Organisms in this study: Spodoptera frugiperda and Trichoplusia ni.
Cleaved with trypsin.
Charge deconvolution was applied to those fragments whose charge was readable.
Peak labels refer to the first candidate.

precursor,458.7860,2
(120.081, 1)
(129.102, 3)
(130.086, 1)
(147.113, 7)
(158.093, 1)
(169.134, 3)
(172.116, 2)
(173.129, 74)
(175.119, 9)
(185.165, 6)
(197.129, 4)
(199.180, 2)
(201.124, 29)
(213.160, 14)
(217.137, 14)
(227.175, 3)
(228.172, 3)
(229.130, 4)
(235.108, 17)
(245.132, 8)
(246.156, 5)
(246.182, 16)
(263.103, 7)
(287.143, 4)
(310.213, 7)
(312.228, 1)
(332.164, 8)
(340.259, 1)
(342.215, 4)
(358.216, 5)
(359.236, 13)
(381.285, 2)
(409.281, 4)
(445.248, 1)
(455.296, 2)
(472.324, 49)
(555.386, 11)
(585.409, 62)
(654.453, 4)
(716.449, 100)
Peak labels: 175.119 -> y1 | 246.156 -> y2 | 472.324 -> y4 | 585.409 -> y5 | 716.449 -> y6 | 201.124 -> b2 | 332.164 -> b3 | 445.248 -> b4 | 158.093 -> y1-NH3 | 229.130 -> y2-NH3 | 342.215 -> y3-NH3 | 455.296 -> y4-NH3 | 173.129 -> a2 | 199.180 -> int(LL-CO) | 217.137 -> int(LM-CO) | 227.175 -> int(LL) | 245.132 -> int(LM) | 340.259 -> int(LLL) | 358.216 -> int(LML)
Best candidate: SLMLLLAR
P(correct): 99%
Lower-ranked matches: n/a
Formula: C41H77N11O10S
Precursor mass error: -0.1 ppm
Share of listed intensity explained: 75%
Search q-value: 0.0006
Stretches of unproven order: S1-L2